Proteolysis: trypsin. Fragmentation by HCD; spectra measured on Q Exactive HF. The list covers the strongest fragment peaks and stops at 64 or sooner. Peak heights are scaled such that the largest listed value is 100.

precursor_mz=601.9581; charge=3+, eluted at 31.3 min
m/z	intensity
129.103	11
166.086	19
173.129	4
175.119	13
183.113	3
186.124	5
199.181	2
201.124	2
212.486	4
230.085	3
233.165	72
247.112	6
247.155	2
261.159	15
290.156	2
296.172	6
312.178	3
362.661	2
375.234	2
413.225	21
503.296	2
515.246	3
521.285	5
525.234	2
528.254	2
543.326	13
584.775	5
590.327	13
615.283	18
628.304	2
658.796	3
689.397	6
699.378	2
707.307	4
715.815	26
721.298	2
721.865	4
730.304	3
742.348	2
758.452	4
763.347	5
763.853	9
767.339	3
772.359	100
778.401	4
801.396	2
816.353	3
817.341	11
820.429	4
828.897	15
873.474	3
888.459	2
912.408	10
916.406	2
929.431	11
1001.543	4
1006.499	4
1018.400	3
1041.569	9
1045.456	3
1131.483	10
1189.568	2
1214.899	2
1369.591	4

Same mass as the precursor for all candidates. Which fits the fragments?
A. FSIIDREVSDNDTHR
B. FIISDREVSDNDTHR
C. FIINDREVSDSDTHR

Answer: C (FIINDREVSDSDTHR). The b and y ions that match come to 5 for A, 8 for B and 16 for C.

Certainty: high, 99%
Identified fragments:
mz,ion
175.119,y(1)
312.178,y(2)
413.225,y(3)
528.254,y(4)
615.283,y(5)
730.304,y(6)
817.341,y(7)
916.406,y(8)
1045.456,y(9)
658.796,y(11)^2
715.815,y(12)^2
772.359,y(13)^2
828.897,y(14)^2
261.159,b(2)
888.459,b(7)
1189.568,b(10)
707.307,y(12)-NH3^2
763.347,y(13)-H2O^2
763.853,y(13)-NH3^2
233.165,a(2)